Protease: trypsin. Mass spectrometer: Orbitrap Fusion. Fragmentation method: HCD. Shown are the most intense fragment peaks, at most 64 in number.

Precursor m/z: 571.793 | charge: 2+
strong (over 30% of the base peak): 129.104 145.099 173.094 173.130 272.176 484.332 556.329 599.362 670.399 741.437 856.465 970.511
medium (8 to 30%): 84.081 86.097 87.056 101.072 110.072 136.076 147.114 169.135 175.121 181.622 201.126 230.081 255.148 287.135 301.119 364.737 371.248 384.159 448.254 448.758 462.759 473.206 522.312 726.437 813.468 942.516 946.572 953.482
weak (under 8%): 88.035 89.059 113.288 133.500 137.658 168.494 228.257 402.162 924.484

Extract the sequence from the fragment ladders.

The precursor at m/z 571.793, charge 2+, has a neutral mass of 1141.571 Da.

y ions read from the C-terminal end; the starting point is water plus a proton (19.018):
y1 175.121: +156.103 = R
y2 272.176: +97.055 = P
y3 371.248: +99.072 = V
y4 484.332: +113.084 = L/I
y5 599.362: +115.030 = D
y6 670.399: +71.037 = A
y7 741.437: +71.038 = A
y8 856.465: +115.028 = D
y9 970.511: +114.046 = N
Delta (MH+ - last y): 172.07 = possibly A + T, or D + G

b series, N-terminal end first, starting from the mass of a proton (1.007):
b2 173.094: +172.087 = possibly A + T
b? 473.206: +300.112 = possibly H + Y, or N + W

Partial sequence: <gap 172.087>NDAADLVPR. L stands for leucine or isoleucine, which have the same mass.

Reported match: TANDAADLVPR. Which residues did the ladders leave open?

172.087: TA, 172.085 by calculation
Total: 1141.573 Da calculated, 1141.571 Da from the precursor.

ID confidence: near certain
Labelled peaks: 86.097 imm(L/I), 87.056 imm(N), 145.099 a2+, 173.094 b2+, 175.121 y1+, 230.081 int. ND, 255.148 y2-NH3+, 272.176 y2+, 301.119 int. AND, 371.248 y3+, 384.159 b4-H2O+, 473.206 b5+, 484.332 y4+, 599.362 y5+, 670.399 y6+, 741.437 y7+, 856.465 y8+, 953.482 y9-NH3+, 970.511 y9+